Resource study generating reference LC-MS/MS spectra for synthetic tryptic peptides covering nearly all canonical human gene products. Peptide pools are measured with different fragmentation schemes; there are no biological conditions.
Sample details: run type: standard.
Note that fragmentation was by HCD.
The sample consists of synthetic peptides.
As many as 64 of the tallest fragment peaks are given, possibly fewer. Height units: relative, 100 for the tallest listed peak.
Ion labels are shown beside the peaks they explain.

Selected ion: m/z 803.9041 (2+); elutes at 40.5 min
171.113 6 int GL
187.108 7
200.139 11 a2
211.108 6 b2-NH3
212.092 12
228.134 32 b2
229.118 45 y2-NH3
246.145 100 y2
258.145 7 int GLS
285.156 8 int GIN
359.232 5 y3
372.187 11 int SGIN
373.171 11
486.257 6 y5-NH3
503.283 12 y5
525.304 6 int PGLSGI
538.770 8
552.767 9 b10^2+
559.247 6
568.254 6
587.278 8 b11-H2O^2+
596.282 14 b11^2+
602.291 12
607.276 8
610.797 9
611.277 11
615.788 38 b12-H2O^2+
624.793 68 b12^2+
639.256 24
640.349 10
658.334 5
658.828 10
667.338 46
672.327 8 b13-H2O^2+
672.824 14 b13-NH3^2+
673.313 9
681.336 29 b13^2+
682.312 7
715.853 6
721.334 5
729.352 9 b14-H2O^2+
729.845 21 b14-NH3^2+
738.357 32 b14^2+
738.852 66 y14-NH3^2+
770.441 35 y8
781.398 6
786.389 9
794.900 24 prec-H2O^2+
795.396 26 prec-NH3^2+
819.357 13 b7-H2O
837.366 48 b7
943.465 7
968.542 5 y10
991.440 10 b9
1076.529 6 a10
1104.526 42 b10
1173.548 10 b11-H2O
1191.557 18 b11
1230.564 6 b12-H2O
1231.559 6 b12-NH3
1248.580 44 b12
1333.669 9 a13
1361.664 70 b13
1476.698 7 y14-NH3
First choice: LNNC[+57.0215]HPTPGLSGINL (very strong, 99%)
Mods: carbamidomethylation on C4
Elemental formula: C68H111N21O22S
Calculated monoisotopic mass: 1605.7933 Da
Mass error: +0.2 ppm
Explained intensity: 80%
Order not shown by the fragments: L1-N2, N3-H5, P6-T7, P8-G9